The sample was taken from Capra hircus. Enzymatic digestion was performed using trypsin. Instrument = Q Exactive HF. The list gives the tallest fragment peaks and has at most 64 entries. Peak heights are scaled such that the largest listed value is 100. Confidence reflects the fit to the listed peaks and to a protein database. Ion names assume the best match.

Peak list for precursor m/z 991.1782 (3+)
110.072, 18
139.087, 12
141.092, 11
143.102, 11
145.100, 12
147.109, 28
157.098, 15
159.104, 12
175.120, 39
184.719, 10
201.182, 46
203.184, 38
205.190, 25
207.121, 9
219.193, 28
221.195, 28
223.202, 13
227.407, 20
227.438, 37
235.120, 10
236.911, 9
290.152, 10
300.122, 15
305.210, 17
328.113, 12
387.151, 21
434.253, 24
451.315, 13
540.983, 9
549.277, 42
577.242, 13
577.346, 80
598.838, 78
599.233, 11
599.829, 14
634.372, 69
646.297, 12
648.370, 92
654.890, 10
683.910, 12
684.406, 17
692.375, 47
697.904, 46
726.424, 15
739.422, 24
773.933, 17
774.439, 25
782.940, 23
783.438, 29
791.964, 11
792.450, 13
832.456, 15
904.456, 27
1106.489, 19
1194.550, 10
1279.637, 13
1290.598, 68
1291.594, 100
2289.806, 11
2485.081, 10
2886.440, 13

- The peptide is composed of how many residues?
  23 residues in total.

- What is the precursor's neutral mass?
  2970.513 Da [(m/z − 1.00728) × 3].

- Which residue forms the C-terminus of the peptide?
  The residue is arginine (R).

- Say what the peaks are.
  y1 +R	175.120
y5	577.346
y6 +D	692.375
y8 +PD	904.456
y12	1290.598
b1 +[iTRAQ8plex]-E	434.253
b2 +D	549.277
b6^2	598.838
b7^2 +V	648.370
b8^2 +V	697.904
b10^2 +TS	791.964
b9-H2O^2	739.422
b10-H2O^2	782.940
b10-NH3^2	783.438
internal-GV	157.098
internal-FAA	290.152
internal-PDD	328.113
internal-PSDS	387.151
internal-PSDSPD	599.233
whole tag	305.210
y12 13C	1291.594

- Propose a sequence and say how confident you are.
  #1 [iTRAQ8plex]-EDK[iTRAQ8plex]GTGVVTSVPSDSPDDFAALR	99%

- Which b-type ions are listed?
  b1, b2, b6, b7, b8 and b10.

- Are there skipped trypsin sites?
  The enzyme failed to cut after K3, giving a count of 1.